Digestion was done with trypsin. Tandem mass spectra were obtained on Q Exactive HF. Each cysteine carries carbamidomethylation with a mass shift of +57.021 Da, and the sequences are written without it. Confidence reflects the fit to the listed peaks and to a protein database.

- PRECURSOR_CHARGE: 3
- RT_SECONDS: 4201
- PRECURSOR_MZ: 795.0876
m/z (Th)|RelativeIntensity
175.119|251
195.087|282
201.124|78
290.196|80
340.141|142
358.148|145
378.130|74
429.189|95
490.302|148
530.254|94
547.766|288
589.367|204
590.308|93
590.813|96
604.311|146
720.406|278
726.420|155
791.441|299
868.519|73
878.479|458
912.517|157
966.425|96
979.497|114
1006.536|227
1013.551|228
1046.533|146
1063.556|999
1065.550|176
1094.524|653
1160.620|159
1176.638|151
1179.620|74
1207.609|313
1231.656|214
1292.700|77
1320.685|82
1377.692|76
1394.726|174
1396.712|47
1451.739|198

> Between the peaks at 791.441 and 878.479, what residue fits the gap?
Measured gap 87.038 versus residue mass 87.032: a match to serine (S).

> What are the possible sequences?
KYRPATFDDLIGQSAMVTTLR
Conf.: almost certain, 99%

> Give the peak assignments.
ion	m/z
y(1)+	175.12
y(4)+	490.30
y(5)+	589.37
y(6)+	720.41
y(7)+	791.44
y(8)+	878.48
y(9)+	1006.54
y(10)+	1063.56
y(11)+	1176.64
y(19)++	1046.53
b(8)+	979.50
b(9)+	1094.52
b(9)++	547.77
b(10)+	1207.61
b(10)++	604.31
b(11)+	1320.69
b(12)+	1377.69
a(10)+	1179.62
a(11)+	1292.70
internal VT	201.12
internal FDD	378.13